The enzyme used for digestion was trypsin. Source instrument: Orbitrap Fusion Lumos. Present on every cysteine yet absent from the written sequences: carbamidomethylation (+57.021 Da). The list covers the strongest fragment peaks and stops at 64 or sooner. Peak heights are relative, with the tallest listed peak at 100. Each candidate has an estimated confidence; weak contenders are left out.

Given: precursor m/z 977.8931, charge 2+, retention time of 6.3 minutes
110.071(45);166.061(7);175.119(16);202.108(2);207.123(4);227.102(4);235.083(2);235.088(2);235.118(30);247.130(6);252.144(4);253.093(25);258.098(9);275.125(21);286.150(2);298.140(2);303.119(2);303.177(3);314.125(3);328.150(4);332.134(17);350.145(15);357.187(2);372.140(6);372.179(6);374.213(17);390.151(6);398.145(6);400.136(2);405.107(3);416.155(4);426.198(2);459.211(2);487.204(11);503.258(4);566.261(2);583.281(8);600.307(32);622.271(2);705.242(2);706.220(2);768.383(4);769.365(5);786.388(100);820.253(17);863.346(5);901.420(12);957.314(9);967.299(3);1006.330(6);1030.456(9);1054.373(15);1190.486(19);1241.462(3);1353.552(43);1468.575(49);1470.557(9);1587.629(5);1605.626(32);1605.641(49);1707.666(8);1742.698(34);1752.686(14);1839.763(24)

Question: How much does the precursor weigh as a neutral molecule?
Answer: 1953.772 Da, where the mass equals 2 times (m/z − 1.00728).

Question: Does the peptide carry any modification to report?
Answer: The answer is no.

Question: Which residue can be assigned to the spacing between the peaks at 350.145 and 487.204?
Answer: Taking the difference yields 137.059, in agreement with histidine (H), residue mass 137.059.

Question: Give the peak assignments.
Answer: immonium H (110.07), y1 (175.12), internal-PH-28 (207.12), internal-PE (227.10), internal-PH (235.12), internal-HH-28 (247.13), internal-HD (253.09), internal-HH (275.13), y2-17 (286.15), internal-PEA (298.14), y2 (303.18), b3-18 (332.13), b3 (350.15), y3-17 (357.19), internal-PHH (372.18), y3 (374.21), internal-HHD (390.15), internal-CED (405.11), internal-HDY (416.16), internal-PEAQ (426.20), a4 (459.21), b4 (487.20), y4 (503.26), y5-17 (583.28), y5 (600.31), y6-18 (768.38), y6-17 (769.37), y6 (786.39), y13-17^2 (863.35), y7 (901.42), y8 (1030.46), b8 (1054.37), y9 (1190.49), y10 (1353.55), y11 (1468.58), y12-18 (1587.63), y12 (1605.64), y13 (1742.70), y14 (1839.76)

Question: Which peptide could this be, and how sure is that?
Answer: DPHHDYCEDWPEAQR [99%]

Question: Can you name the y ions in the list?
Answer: y1, y2, y3, y4, y5, y6, y7, y8, y9, y10, y11, y12, y13 and y14.

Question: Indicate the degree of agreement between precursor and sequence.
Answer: Referenced to the computed m/z of 977.8923, the error is +0.8 ppm.

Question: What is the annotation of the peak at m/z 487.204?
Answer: mz=487.204; ion=b4; description=the first 4 residues (DPHH), charge 1+

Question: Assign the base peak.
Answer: m/z 786.388 = y6; the last 6 residues (WPEAQR), charge 1+.